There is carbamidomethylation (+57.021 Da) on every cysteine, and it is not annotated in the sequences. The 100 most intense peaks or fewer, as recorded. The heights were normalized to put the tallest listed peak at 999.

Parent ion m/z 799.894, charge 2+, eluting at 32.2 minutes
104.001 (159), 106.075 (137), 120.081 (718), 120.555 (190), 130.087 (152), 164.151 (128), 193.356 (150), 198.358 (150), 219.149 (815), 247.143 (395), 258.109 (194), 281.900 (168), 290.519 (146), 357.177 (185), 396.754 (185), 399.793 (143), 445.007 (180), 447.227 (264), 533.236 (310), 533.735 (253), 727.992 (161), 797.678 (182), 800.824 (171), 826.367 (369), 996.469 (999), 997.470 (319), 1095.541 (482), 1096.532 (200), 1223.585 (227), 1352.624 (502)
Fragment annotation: y4 at 447.227; y7 +YSE at 826.367; y9 +GI at 996.469; y10 +V at 1095.541; y12 +GA at 1223.585; y13 +E at 1352.624; b2 +FV at 247.143; a2 at 219.149; internal EGA at 258.109; internal VEGA at 357.177; F immonium at 120.081; y9+i at 997.470
Peptide call: FVEGAVGIYSESGQR
P(correct): 0.90
PTMs: none
Explained intensity: 63%
Bonds covered: 6 of 14
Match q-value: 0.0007
Order taken from the database: F1-V2, G4-A5, G7-I8, Y9-E11, S12-R15

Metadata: The peptides come from proteins digested with trypsin. These are HCD spectra acquired on Q Exactive HF.